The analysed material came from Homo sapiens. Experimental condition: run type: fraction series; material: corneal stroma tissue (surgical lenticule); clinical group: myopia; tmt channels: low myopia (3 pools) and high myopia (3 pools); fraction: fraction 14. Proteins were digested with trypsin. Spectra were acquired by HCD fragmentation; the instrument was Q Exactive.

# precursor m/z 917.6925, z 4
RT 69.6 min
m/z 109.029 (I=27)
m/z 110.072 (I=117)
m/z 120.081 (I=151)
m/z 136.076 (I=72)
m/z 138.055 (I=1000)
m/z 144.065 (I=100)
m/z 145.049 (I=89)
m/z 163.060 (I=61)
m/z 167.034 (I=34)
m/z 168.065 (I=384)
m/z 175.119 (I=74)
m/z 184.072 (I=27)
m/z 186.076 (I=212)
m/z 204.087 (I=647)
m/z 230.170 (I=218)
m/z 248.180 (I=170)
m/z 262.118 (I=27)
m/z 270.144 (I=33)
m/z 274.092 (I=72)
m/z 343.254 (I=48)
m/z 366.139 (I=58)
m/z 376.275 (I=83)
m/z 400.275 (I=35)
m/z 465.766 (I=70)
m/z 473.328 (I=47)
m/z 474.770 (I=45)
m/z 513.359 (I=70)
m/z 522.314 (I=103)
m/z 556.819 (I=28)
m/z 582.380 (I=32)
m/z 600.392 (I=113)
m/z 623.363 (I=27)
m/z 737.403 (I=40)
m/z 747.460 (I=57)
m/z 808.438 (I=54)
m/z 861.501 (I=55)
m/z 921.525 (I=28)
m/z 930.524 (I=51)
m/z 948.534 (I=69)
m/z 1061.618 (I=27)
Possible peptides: no confident match
Observed mass: 3666.741 Da